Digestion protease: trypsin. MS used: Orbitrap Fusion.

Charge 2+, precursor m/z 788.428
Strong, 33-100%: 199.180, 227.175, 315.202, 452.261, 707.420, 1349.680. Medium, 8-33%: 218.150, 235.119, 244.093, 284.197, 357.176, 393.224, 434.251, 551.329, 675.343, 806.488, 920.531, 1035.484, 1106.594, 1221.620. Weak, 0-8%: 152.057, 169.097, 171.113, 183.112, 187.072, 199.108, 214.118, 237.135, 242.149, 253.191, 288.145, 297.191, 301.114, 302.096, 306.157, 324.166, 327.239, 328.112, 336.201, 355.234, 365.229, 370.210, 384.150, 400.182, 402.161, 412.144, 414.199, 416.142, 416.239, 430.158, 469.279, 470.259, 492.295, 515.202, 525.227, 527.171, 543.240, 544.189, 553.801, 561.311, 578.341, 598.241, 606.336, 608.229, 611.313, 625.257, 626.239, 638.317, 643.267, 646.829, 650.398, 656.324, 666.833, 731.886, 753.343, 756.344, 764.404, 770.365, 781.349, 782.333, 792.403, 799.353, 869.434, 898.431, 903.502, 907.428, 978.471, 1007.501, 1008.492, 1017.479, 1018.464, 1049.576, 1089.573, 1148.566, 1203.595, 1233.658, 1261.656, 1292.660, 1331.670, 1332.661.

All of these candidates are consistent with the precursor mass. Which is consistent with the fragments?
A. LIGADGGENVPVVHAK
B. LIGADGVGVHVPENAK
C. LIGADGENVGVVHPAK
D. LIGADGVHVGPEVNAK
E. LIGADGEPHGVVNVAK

Candidate C. A count of matched b and y ions gives 16 for A, 15 for B, 26 for C, 15 for D and 17 for E.

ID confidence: almost certain
Peak identities: int(PA) (169.097) | int(IG) (171.113) | int(AD) (187.072) | a2 (199.180) | int(NV) (214.118) | y2 (218.150) | b2 (227.175) | int(HP) (235.119) | int(VH) (237.135) | int(IGA) (242.149) | int(EN) (244.093) | b3 (284.197) | y3-H2O (297.191) | int(GEN) (301.114) | int(DGE) (302.096) | int(HPA) (306.157) | y3 (315.202) | a4 (327.239) | int(VVH) (336.201) | b4 (355.234) | int(IGAD) (357.176) | int(NVGV) (370.210) | int(GVVH) (393.224) | int(GENV) (400.182) | int(DGEN) (416.142) | y4-H2O (434.251) | y4 (452.261) | b5 (470.259) | y5 (551.329) | y11²⁺ (553.801) | y12²⁺ (611.313) | b7-H2O (638.317) | y13²⁺ (646.829) | y6 (650.398) | b7 (656.324) | y14-NH3²⁺ (666.833) | y14²⁺ (675.343) | y7 (707.420) | y15²⁺ (731.886) | b8-NH3 (753.343) | b8 (770.365) | y8 (806.488) | b9 (869.434) | y9-NH3 (903.502) | y9 (920.531) | b11-NH3 (1008.492) | y10 (1049.576) | y11-NH3 (1089.573) | y11 (1106.594) | y12 (1221.620) | a13 (1233.658) | b13 (1261.656) | y13 (1292.660) | y14-H2O (1331.670) | y14-NH3 (1332.661) | y14 (1349.680)